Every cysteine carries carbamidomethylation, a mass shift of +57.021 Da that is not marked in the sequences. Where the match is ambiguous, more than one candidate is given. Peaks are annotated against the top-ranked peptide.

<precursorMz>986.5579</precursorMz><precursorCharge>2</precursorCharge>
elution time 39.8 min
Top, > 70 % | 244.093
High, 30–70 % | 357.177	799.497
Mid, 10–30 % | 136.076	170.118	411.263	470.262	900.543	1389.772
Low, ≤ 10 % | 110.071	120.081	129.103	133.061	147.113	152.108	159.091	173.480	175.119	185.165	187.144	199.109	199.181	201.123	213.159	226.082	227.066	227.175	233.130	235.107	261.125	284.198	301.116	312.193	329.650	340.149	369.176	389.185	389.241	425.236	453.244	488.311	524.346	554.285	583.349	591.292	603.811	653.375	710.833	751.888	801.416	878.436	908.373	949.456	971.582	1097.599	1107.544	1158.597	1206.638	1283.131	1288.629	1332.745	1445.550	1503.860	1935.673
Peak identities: 244.093 b2 | 357.177 b3 | 799.497 y6 | 1389.772 y12 | 411.263 internal-PK(+86.04)V | 470.262 b4 | 900.543 y7 | 136.076 imm. Y | 312.193 internal-PK(+86.04) | 971.582 y8 | 1332.745 y11 | 524.346 internal-PK(+86.04)VL | 488.311 y4 | 227.175 internal-LL | 185.165 internal-VL-CO | 227.066 b2-NH3 | 284.198 internal-LLG | 129.103 y1-H2O | 199.181 internal-LL-CO | 147.113 y1 | 199.109 internal-PT | 226.082 b2-H2O | 213.159 internal-VL | 340.149 b3-NH3 | 583.349 b5 | 235.107 internal-YA | 389.241 y3
Call: DQLLLGPTYATPK(+86.04)VLEK 0.90
Mods: hydroxyisobutyrylation on K13; Elemental formula: C91H150N20O28; Calculated mass: 1971.0928 Da; Error: +4.3 ppm; Explained intensity: 69%; Backbone bonds with an ion: 11 of 16; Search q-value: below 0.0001; Precursor neutral mass: 1971.101 Da

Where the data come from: Sample origin: Mus musculus. The proteins had been digested by trypsin. Note that the data were acquired on Q Exactive Plus with HCD fragmentation.